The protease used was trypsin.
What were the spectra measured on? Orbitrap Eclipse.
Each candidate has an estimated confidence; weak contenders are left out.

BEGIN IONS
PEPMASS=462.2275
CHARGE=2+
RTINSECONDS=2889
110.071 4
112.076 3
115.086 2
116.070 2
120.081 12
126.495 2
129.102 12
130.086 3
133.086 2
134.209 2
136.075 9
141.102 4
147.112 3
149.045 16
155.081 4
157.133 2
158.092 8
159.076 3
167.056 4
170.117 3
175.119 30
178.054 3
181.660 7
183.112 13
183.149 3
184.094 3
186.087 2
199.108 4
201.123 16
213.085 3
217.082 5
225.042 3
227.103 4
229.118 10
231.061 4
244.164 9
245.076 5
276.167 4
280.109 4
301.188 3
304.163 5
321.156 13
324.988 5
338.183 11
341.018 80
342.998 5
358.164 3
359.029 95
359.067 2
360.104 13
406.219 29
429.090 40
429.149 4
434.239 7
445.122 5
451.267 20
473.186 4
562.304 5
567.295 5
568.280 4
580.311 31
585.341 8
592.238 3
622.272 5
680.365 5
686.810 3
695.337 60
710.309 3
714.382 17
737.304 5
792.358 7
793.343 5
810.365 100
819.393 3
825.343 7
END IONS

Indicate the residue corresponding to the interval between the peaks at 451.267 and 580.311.
A residue mass of 129.043, that of glutamate (E), matches the observed gap of 129.044.

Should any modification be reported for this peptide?
None to report.

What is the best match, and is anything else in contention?
IDDELYR, probability 0.99

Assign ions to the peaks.
imm. Y at 136.075, y1-NH3 at 158.092, y1 at 175.119, a2 at 201.123, b2 at 229.118, y2-NH3 at 321.156, y2 at 338.183, DEL internal at 358.164, DDE internal at 360.104, y3-NH3 at 434.239, y3 at 451.267, b4 at 473.186, y4-H2O at 562.304, y4 at 580.311, y5 at 695.337, y6-H2O at 792.358, y6-NH3 at 793.343, y6 at 810.365

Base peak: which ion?
At m/z 810.365 the ion is y6, which denotes the last 6 residues (DDELYR), charge 1+.